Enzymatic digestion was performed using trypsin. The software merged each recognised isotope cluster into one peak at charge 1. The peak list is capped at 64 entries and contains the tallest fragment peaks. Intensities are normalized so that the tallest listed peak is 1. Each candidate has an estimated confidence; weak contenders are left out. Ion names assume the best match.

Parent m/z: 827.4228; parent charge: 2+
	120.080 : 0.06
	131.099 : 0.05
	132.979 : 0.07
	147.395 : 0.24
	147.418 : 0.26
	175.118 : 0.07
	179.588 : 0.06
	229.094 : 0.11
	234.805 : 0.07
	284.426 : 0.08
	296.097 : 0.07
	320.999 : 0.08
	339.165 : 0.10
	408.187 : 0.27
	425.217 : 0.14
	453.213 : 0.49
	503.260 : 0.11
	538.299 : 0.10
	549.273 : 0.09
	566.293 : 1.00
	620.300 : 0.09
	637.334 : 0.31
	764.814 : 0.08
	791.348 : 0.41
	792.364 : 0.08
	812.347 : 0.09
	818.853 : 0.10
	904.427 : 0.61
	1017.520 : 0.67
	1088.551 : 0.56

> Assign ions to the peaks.
503.26 (y4) | 791.35 (y6) | 904.43 (y7) | 1017.52 (y8) | 1088.55 (y9) | 339.17 (b3) | 453.21 (b4) | 566.29 (b5) | 637.33 (b6) | 549.27 (b5-NH3) | 620.30 (b6-NH3) | 425.22 (a4) | 538.30 (a5) | 229.09 (internal-NN)

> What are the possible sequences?
[Gln->pyro-Glu]-QLNNLALLC[Carbamidomethyl]QNQNK (secure)

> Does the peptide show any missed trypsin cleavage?
No missed cleavages.

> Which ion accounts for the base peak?
m/z 566.293 is assigned as b5, that is, the first 5 residues (QLNNL), charge 1+.

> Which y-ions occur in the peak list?
y4, y6, y7, y8 and y9.

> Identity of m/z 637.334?
For m/z 637.334, the assignment is b6: the first 6 residues (QLNNLA), charge 1+.